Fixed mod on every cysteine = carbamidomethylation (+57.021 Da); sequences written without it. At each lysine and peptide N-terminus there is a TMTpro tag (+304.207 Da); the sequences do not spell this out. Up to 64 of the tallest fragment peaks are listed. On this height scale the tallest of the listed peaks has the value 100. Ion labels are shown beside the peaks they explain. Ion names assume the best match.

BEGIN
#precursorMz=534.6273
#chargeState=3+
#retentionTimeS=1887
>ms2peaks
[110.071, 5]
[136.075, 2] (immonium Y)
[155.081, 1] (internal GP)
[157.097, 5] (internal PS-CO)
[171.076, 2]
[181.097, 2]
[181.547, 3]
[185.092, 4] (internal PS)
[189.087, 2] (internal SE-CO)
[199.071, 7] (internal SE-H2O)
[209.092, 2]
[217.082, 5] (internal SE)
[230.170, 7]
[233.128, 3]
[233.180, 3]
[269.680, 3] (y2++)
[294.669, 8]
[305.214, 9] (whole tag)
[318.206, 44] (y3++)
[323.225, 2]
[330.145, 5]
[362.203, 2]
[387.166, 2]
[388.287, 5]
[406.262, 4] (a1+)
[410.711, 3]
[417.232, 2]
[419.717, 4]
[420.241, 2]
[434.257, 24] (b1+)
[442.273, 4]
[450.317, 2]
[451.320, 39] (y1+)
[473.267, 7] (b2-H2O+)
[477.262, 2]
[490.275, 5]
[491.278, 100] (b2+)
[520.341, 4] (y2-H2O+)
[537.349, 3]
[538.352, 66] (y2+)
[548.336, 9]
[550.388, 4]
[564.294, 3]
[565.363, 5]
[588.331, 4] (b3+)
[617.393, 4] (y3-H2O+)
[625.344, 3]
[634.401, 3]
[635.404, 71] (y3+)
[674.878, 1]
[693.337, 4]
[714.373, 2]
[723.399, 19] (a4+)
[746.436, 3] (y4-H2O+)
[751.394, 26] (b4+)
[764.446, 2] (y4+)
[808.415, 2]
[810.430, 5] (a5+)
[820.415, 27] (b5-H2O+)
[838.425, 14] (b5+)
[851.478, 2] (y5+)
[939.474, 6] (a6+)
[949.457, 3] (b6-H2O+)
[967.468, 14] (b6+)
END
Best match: EGPYSEPSK, probability 99%
PTMs: only the fixed ones
Elemental formula: C59[13C]14H114N12[15N]4O23
Matched intensity: 82%
Observed mass: 1600.860 Da
Stretches of unproven order: none

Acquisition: The sample derives from Mus musculus. Experimental condition: material: cerebellum; tmt mix: wild type and Fmr1 knockout. The peptides result from digestion with trypsin. Instrument used: Orbitrap Eclipse. Fragmentation used: HCD.